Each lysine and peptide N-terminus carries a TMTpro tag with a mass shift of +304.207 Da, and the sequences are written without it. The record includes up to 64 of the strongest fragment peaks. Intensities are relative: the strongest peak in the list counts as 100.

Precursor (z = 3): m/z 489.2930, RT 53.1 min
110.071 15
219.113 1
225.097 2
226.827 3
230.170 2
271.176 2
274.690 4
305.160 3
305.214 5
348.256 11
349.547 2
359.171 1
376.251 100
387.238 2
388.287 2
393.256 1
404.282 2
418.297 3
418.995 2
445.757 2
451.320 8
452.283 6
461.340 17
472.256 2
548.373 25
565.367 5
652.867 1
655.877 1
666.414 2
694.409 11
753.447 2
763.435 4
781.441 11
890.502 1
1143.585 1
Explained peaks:
ion	m/z
immonium H	110.071
y(2)^2	274.690
whole tag	305.214
y(1)	451.320
b(1)	452.283
y(2)	548.373
b(2)	565.367
a(3)	666.414
b(3)	694.409
a(4)	753.447
b(4)-H2O	763.435
b(4)	781.441
Best hit: FLESHPK
Certainty: near certain
Modified residues: only the fixed ones; Intensity explained: 38%; Backbone bonds with an ion: 6 of 6; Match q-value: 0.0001; Protein: Cystathionine gamma-lyase (metB, Q6MGX4); Residues: 269-275

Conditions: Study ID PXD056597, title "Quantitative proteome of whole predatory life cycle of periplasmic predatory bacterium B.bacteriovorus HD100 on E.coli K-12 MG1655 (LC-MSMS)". Species: Bdellovibrio bacteriovorus HD100. The sample: strain: HD100 and K-12 MG1655; material: cell pellet; genotype: wild type; medium: Ca/HEPES buffer. Peptides were produced with trypsin as the protease. Analysis was carried out on Orbitrap Fusion Lumos.